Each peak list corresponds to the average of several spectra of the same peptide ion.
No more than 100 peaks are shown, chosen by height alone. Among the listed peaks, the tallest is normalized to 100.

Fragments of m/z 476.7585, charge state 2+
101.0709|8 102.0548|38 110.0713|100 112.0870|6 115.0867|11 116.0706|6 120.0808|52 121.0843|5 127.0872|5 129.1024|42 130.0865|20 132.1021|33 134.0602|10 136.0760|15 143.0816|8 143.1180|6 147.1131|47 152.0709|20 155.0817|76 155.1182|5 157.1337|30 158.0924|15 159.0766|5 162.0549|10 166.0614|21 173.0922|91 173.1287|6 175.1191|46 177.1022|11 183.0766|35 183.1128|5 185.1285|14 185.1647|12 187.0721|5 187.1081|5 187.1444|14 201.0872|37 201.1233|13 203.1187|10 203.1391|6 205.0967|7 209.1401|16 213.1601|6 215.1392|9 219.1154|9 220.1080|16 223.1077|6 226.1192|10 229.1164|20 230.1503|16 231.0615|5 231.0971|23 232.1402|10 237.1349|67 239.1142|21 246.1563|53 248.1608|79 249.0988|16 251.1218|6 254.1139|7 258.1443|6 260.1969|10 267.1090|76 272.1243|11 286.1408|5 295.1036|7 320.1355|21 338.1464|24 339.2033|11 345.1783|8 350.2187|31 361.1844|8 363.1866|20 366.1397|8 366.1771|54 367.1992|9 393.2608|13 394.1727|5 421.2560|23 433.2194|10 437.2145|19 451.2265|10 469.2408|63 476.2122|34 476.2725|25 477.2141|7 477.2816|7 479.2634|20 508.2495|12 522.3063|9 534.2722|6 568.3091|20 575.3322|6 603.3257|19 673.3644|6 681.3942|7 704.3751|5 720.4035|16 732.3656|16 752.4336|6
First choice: EAALVHEAL
Est. probability: 0.99
Molecular formula: C42H69N11O14; Monoisotopic mass: 951.5025 Da; Cleavages seen: 6 of 8; Source protein: GTP cyclohydrolase 1 (folE, P0A6T5); Taxon: Escherichia coli
Interpreted peaks:
a1	102.0548
imm(H)	110.0713
y1	132.1021
a2	173.0922
b2-18	183.0766
y2-18	185.1285
b2	201.0872
y2	203.1391
y4-18^2	226.1192
b3-18	254.1139
b3	272.1243
internal-HEA-18	320.1355
internal-HEA	338.1464
internal-LVH	350.2187
internal-VHE	366.1771
b4-18	367.1992
internal-ALVH	421.2560
internal-VHEA	437.2145
y4-18	451.2265
y4	469.2408
internal-LVHE	479.2634
y5	568.3091
b6-18	603.3257
y6	681.3942
b7-18	732.3656
y7	752.4336

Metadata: This one is from Escherichia coli. Spectra were acquired by HCD fragmentation.